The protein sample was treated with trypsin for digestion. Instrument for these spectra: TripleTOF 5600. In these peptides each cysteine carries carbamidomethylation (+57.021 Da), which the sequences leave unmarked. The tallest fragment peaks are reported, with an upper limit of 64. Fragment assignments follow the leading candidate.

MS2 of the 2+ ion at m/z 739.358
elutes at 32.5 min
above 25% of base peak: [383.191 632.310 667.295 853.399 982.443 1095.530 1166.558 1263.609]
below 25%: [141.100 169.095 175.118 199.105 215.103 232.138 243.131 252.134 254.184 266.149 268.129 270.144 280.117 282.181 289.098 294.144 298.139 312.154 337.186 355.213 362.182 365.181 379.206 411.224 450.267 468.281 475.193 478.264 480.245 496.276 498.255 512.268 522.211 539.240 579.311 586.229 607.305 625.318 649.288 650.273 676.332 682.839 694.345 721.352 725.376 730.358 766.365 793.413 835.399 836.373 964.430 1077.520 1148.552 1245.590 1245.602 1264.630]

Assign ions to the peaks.
175.118 (y1 +R) | 232.138 (y2 +G) | 379.206 (y3 +F) | 539.240 (y4 +C) | 667.295 (y5 +Q) | 766.365 (y6 +V) | 853.399 (y7 +S) | 982.443 (y8 +E) | 1095.530 (y9 +I) | 1166.558 (y10 +A) | 1263.609 (y11 +P) | 632.310 (y11++) | 682.839 (y12++ +T) | 215.103 (b2 +(ac)-AT) | 312.154 (b3 +P) | 383.191 (b4 +A) | 496.276 (b5 +I) | 625.318 (b6 +E) | 362.182 (y3-NH3) | 522.211 (y4-NH3) | 650.273 (y5-NH3) | 835.399 (y7-H2O) | 836.373 (y7-NH3) | 964.430 (y8-H2O) | 1077.520 (y9-H2O) | 1148.552 (y10-H2O) | 1245.602 (y11-H2O) | 294.144 (b3-H2O) | 365.181 (b4-H2O) | 478.264 (b5-H2O) | 607.305 (b6-H2O) | 694.345 (b7-H2O) | 793.413 (b8-H2O) | 468.281 (a5) | 730.358 (precursor-H2O++) | 169.095 (PA internal) | 252.134 (TPA-H2O internal) | 270.144 (TPA internal) | 282.181 (PAI internal) | 289.098 (QC internal) | 411.224 (PAIE internal) | 475.193 (SVQC internal) | 498.255 (PAIES internal)

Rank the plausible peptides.
(ac)-ATPAIESVQCFGR (confidence 0.99)

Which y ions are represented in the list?
y1, y2, y3, y4, y5, y6, y7, y8, y9, y10, y11 and y12.